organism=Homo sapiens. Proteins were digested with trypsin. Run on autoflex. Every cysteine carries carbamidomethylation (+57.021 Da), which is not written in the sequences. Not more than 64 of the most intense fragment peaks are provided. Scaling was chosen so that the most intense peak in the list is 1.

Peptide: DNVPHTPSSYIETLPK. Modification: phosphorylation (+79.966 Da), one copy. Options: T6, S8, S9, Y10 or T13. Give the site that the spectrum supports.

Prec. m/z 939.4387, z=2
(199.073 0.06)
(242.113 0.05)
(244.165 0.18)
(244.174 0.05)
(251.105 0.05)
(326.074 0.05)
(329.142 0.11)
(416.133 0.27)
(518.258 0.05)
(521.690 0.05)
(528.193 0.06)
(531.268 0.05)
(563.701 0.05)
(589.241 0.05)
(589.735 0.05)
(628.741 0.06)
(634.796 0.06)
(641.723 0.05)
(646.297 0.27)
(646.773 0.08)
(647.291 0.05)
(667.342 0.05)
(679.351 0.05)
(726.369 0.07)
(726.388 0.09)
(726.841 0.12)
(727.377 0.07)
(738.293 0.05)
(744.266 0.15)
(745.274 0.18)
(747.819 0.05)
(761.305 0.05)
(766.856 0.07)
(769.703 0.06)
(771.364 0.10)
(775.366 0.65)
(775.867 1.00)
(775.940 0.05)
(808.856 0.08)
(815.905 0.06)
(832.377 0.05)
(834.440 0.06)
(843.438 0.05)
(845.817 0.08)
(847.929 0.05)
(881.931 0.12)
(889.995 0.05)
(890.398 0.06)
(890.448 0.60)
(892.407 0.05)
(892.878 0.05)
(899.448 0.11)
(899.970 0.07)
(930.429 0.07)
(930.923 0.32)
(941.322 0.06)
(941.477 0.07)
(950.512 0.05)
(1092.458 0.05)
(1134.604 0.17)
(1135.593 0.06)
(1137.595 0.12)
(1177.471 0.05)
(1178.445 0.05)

The assignment to T6 agrees with b6 at 744.266 and y10 at 1134.604, while the assignment to S8 does not. T6, not S9, is consistent with b6 at 744.266, y8 at 950.512 and y10 at 1134.604. Looking at b6 at 744.266, y8 at 950.512 and y10 at 1134.604, the match is with T6, not with Y10. Assigned site T6: DNVPHT[+79.9663]PSSYIETLPK.

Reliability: 99%
Assigned peaks: {"244.17": "y2", "950.51": "y8", "1134.60": "y10", "726.84": "y12++", "775.37": "y13++", "881.93": "y15++", "329.14": "b3", "744.27": "b6", "1178.45": "b10", "589.74": "b10++", "761.31": "b13++", "726.39": "y13-H3PO4++", "766.86": "y13-NH3++", "815.91": "y14-H2O++", "646.30": "b6-H3PO4", "808.86": "b14-H2O++", "890.45": "precursor-H3PO4++", "930.43": "precursor-H2O++", "930.92": "precursor-NH3++", "416.13": "int. PHT[+79.9663]", "775.87": "y13++ 13C"}